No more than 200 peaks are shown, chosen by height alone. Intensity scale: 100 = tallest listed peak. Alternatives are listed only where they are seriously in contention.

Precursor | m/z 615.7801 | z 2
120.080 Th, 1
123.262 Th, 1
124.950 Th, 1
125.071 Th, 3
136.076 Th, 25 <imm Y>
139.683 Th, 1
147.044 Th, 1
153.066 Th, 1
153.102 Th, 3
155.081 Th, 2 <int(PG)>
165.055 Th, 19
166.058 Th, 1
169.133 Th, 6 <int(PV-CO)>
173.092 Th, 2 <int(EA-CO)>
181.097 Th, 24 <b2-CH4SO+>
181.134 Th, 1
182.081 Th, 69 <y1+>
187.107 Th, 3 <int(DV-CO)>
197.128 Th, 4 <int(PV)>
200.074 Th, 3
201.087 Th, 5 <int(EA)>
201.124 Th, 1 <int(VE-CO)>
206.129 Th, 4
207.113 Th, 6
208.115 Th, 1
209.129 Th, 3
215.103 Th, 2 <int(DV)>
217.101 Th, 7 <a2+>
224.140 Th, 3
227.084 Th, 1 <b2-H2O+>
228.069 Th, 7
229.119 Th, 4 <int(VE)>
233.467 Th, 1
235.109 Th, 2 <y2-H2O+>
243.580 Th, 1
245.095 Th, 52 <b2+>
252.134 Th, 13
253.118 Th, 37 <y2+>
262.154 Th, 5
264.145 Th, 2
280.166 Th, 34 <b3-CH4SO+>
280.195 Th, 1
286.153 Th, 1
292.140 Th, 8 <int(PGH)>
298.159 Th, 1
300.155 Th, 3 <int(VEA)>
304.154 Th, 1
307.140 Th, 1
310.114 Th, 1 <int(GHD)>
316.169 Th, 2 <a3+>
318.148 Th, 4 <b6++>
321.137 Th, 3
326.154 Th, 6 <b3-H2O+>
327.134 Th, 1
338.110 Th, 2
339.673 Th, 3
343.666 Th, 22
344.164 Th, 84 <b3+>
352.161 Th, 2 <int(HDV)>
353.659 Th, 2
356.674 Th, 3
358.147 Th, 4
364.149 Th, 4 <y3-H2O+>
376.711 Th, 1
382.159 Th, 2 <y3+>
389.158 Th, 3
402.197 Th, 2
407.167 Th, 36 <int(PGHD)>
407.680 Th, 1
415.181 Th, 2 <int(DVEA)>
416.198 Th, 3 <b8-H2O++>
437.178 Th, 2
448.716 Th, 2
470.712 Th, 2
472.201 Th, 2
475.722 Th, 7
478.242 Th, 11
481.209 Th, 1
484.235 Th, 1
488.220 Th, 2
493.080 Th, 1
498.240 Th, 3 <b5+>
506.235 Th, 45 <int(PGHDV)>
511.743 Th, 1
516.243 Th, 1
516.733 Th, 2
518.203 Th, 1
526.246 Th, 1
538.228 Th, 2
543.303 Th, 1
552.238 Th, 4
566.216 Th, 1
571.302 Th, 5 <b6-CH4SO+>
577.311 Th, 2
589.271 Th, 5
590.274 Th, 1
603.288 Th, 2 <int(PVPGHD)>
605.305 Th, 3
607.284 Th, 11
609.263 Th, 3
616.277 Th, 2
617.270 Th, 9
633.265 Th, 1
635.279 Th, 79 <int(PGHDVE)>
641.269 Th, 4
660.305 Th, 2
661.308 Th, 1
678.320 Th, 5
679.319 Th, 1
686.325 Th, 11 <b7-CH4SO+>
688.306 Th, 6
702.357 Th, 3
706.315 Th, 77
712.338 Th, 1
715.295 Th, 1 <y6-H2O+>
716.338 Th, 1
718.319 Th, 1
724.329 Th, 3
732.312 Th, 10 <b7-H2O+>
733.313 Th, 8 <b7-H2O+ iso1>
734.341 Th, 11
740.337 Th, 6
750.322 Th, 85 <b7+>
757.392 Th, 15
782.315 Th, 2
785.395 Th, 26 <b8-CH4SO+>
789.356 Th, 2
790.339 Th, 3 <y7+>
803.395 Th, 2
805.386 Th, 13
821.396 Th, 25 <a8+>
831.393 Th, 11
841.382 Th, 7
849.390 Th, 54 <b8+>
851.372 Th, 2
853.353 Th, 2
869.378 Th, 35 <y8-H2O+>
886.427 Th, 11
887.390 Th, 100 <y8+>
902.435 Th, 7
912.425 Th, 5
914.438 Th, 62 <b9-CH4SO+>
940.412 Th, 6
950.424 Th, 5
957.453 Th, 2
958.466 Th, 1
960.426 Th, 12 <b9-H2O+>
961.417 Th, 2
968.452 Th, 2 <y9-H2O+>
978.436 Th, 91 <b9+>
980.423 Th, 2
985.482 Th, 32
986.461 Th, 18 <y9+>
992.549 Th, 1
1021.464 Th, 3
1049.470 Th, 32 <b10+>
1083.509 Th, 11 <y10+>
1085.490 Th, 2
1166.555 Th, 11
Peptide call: M[Oxidation]PVPGHDVEAY
Match probability: 0.99
Modified residues: oxidation on M1
Calculated monoisotopic mass: 1229.5387 Da
Precursor neutral mass: 1229.546 Da
Residues the ladder does not order: none

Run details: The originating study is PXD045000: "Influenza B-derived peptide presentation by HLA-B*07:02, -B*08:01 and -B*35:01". Derived from Homo sapiens. Sample details: strain: C1R.B*35:01; material: B-lymphoblastoid cells; genotype: transfected with HLA-B*35:01; treatment: uninfected; extract: HLA class I peptides immunopurified with W6/32 antibody; fraction: pool 4. The peptides were not produced by a protease digestion step. The measurements were made on Q Exactive.